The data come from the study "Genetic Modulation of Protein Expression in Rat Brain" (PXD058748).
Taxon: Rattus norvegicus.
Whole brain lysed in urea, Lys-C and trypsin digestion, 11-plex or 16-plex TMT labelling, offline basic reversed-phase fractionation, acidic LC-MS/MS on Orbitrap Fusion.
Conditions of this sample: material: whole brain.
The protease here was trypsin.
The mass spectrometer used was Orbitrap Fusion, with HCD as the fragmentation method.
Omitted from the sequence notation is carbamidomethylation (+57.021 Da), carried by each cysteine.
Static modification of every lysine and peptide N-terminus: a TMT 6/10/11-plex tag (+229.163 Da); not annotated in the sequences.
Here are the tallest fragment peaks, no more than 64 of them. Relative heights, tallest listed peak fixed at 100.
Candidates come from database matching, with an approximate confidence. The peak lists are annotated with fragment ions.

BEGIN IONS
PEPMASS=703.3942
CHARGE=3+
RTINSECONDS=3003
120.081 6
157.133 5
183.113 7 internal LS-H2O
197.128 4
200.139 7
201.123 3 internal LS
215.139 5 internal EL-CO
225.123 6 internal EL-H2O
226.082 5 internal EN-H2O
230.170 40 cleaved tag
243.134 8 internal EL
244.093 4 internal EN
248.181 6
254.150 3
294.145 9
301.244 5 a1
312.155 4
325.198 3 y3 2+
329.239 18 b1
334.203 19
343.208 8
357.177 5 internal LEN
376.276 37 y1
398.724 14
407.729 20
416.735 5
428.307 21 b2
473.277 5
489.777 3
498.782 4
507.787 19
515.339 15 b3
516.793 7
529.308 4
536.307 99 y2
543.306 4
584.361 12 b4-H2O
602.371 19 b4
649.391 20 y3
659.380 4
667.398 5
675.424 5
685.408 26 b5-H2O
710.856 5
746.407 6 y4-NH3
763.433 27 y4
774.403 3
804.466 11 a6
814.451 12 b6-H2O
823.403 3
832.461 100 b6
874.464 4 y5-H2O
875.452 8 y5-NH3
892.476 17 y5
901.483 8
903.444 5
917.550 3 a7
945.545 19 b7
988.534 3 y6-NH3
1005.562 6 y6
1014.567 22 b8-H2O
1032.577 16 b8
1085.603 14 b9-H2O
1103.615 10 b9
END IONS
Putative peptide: VVSSTELSALENICK (99%)
Molecular formula: C85[13C]8H160N20[15N]2O30S | Calculated monoisotopic mass: 2107.1601 Da | Mass error: +0.3 ppm | Matched intensity: 77% | Protein match: threonine--tRNA ligase (Tars3, A0A8I6AAW1) | Organism: Rattus norvegicus | Measured neutral mass: 2107.161 Da | Stretches of unproven order: T5-E6